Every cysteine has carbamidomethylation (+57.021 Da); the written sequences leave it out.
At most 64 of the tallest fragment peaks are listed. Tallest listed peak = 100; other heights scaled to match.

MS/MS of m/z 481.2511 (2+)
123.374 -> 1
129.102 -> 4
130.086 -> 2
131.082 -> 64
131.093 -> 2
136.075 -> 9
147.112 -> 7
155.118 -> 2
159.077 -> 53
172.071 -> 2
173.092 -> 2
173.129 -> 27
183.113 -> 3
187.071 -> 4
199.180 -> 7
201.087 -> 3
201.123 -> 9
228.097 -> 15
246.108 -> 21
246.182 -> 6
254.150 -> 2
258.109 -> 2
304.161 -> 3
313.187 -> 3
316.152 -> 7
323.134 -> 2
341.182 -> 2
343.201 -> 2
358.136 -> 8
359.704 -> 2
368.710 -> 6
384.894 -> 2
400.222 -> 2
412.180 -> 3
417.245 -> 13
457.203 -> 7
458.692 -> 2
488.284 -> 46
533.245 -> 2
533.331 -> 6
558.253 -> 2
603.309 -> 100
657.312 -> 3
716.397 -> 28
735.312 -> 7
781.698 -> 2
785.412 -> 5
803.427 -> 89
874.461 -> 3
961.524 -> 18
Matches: {"SASLDAGNVK": 0.99}
PTMs: none; Formula: C39H68N12O16; Theoretical neutral mass: 960.4876 Da; Neutral mass: 960.488 Da
Peak assignments: 147.112 = y1+ | 246.182 = y2+ | 417.245 = y4+ | 488.284 = y5+ | 603.309 = y6+ | 716.397 = y7+ | 803.427 = y8+ | 874.461 = y9+ | 159.077 = b2+ | 246.108 = b3+ | 129.102 = y1-H2O+ | 130.086 = y1-NH3+ | 343.201 = y3-NH3+ | 400.222 = y4-NH3+ | 785.412 = y8-H2O+ | 228.097 = b3-H2O+ | 341.182 = b4-H2O+ | 131.082 = a2+ | 172.071 = internal GN | 173.129 = internal SL-CO | 183.113 = internal SL-H2O | 187.071 = internal DA | 201.123 = internal SL | 316.152 = internal SLD | 358.136 = internal DAGN

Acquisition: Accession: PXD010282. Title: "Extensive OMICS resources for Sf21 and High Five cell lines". Organisms in this study: Spodoptera frugiperda and Trichoplusia ni. Experimental condition: strain: High Five; material: cells; extract: tryptic peptides, high pH reversed-phase prefractionated; method: MaxQuant Andromeda peak list, HCD FTMS. The peptides result from digestion with trypsin. The peak lists were processed by MaxQuant, which moves fragments of known charge to their 1+ m/z.